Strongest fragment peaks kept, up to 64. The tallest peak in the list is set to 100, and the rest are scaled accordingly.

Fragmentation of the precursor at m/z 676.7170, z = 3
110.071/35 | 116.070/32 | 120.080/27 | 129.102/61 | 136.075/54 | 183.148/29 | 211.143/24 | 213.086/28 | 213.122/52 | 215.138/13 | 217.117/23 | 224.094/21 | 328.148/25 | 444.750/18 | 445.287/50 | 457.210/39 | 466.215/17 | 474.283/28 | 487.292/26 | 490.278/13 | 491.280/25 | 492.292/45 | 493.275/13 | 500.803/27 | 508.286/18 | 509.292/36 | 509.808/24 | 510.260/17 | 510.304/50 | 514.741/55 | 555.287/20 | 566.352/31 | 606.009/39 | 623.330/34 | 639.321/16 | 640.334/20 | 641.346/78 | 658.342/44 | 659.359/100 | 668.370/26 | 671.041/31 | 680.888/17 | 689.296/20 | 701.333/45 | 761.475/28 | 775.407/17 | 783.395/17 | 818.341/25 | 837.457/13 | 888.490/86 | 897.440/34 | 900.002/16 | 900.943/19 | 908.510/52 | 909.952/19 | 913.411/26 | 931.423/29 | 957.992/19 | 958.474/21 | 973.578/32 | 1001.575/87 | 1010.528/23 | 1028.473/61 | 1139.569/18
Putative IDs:
1. [Acetyl]-ALKRIHKELNDLARDPP (0.98)
Mods: acetylation on the N-terminus
Chemical formula: C89H150N28O26
Calculated mass: 2027.1276 Da
Error: +0.8 ppm
Backbone bonds with an ion: 11 of 16
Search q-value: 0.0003
Species: Homo sapiens
Measured neutral mass: 2027.129 Da
Assigned peaks:
116.070,y1+
213.122,y2+
328.148,y3+
555.287,y5+
668.370,y6+
783.395,y7+
897.440,y8+
1010.528,y9+
1139.569,y10+
837.457,y14++
761.475,b6+
445.287,b7++
509.808,b8++
566.352,b9++
680.888,b11++
908.510,b15++
1001.575,b8-NH3+
500.803,b8-H2O++
900.002,b15-NH3++
671.041,parent-NH3+++
508.286,int(IHKE)
110.071,H immonium
Probable second peptide in the scan: LPSFRVSTLPLESHHPDP/3 at m/z 677.02, with b2+ 211.143, y6+ 689.296, y7+ 818.341, b8+ 888.490, y8+ 931.423, y9+ 1028.473

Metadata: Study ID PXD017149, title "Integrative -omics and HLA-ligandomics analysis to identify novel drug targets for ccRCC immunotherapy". The sample was taken from Homo sapiens. Protease digestion: not performed. Instrument: LTQ Orbitrap, HCD.